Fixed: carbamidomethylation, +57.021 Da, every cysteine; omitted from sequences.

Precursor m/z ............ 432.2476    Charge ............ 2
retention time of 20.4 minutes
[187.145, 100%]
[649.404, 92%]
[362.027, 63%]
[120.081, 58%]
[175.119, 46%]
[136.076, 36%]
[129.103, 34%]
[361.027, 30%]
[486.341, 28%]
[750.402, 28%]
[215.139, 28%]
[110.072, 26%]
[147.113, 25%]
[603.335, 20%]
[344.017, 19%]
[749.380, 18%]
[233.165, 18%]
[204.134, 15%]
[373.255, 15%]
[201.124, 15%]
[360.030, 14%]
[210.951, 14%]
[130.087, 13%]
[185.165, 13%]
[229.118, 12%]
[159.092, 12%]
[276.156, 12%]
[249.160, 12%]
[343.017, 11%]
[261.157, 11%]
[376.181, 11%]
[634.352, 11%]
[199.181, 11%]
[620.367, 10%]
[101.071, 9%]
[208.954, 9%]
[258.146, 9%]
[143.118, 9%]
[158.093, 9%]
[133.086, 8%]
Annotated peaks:
| m/z | ion |
|---|---|
| 147.113 | y1+ |
| 276.156 | y2+ |
| 603.335 | y5+ |
| 750.402 | y6+ |
| 261.157 | b2+ |
| 376.181 | b3+ |
| 129.103 | y1-H2O+ |
| 130.087 | y1-NH3+ |
| 258.146 | y2-H2O+ |
| 233.165 | a2+ |
| 120.081 | F immonium |
Peptide call: IFDLVEK 98%
PTMs: none | Formula: C41H66N8O12 | Precursor mass error: +0.7 ppm | Cleavages seen: 5 of 6 | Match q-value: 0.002 | Protein match: DNA polymerase III subunit alpha (dnaE, P52022) | Location: 744-750

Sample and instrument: The analysed material came from Vibrio cholerae O1 biovar El Tor str. N16961. Sample conditions: strain: N16961; material: membrane fraction; fraction: gel band 10. Protein digestion was performed with trypsin. Instrument for these spectra: Orbitrap Fusion Lumos.